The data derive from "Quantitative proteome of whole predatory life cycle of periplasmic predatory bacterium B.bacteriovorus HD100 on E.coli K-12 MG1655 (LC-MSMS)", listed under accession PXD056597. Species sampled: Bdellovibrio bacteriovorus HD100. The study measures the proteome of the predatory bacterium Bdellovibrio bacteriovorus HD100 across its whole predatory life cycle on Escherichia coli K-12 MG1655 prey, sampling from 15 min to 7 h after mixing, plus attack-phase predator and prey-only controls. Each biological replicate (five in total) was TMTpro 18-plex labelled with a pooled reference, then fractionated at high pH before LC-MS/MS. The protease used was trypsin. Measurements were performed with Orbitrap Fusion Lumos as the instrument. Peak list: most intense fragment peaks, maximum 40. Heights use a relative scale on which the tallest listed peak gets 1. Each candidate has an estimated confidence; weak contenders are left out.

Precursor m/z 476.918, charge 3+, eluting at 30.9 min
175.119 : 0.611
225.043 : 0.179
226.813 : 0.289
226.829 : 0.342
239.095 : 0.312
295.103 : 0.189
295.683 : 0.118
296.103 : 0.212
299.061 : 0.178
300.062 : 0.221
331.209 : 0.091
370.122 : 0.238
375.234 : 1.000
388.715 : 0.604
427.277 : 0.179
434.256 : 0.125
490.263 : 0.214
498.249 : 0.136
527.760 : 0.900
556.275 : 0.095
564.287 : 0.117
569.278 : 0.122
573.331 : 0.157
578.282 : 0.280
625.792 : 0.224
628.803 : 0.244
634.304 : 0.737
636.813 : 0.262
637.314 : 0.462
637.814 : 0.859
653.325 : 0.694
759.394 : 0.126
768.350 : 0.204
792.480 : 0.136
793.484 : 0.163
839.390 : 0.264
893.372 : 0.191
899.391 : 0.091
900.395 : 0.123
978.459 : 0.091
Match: (tmtpro)-ERADYDTVR
Confidence: 99%
Modifications: a TMTpro tag on the N-terminus
Calculated monoisotopic mass: 1427.7329 Da
Share of listed intensity explained: 48%
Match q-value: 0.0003
Observed mass: 1427.732 Da
Interpreted peaks:
y3+	375.234
b6++	527.760
y5+	653.325
y1+	175.119
b4++	388.715
b7++	578.282
y7+	839.390
y4+	490.263
y6+	768.350
b2-NH3+	573.331
y8++	498.249
b4-NH3+	759.394
b1+	434.256
b7-H2O++	569.278
b2++	295.683
y8-NH3+	978.459